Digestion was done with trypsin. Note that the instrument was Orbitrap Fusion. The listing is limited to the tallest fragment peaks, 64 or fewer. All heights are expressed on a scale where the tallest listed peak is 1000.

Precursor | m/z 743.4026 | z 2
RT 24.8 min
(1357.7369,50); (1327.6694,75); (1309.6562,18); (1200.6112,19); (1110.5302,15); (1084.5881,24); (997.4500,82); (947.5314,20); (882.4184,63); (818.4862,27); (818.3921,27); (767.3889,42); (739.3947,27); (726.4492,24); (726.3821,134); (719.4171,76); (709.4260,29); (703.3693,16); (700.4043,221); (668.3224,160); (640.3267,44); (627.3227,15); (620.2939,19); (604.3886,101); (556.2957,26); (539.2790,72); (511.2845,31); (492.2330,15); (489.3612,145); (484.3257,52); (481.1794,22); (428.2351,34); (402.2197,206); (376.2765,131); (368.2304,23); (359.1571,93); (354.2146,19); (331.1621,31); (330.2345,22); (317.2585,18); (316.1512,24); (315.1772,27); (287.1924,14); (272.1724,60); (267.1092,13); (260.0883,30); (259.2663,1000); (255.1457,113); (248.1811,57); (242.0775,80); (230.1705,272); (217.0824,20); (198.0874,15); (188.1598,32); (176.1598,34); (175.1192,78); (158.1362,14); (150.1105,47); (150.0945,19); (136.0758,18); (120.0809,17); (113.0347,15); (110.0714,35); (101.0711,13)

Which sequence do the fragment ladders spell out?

In neutral form, the 2+ precursor at m/z 743.4026 has a mass of 1484.791 Da.

The y series goes from the C-terminus, and its starting value is water plus a proton (19.018):
y1 376.2765: +357.2587 = K(+229.16)
y2 489.3612: +113.0847 = L/I
y3 604.3886: +115.0274 = D
y4 719.4171: +115.0285 = a gap consistent with D
y5 818.4862: +99.0691 = V
y6 947.5314: +129.0452 = E
y7 1084.5881: +137.0567 = H
Taking the last y ion from MH+ leaves 401.21 = possibly D + G, after taking off the terminal +229.16

b fragments, read from the N-terminus, starting with one proton (1.007):
b1 287.1924: +286.1851 = G with the terminal +229.16
b2 402.2197: +115.0273 = D
b3 539.2790: +137.0593 = H
b4 668.3224: +129.0434 = E
b5 767.3889: +99.0665 = V
b6 882.4184: +115.0295 = a gap consistent with D
b7 997.4500: +115.0316 = D
b8 1110.5302: +113.0802 = L/I
Interval from the last b ion to the full peptide (MH+ less H2O): 357.26 = K(+229.16)

Reading, N- to C-terminus: [TMT6plex]-GDHEV[115.0295]DLK[TMT6plex] (unresolved stretches are given as masses). Each L may be isoleucine.

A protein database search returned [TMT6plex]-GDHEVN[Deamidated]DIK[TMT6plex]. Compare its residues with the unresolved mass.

115.0295: N[Deamidated], 115.027 by calculation
Whole peptide: calculated 1484.788 Da, measured 1484.791.

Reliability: secure, 99%
Fragment ions:
y1: 376.2765
y2: 489.3612
y3: 604.3886
y4: 719.4171
y5: 818.4862
y6: 947.5314
y7: 1084.5881
b1: 287.1924
b2: 402.2197
b3: 539.2790
b4: 668.3224
b5: 767.3889
b6: 882.4184
b7: 997.4500
b8: 1110.5302
a3: 511.2845
a4: 640.3267
a5: 739.3947
immonium H: 110.0714
intact tag: 230.1705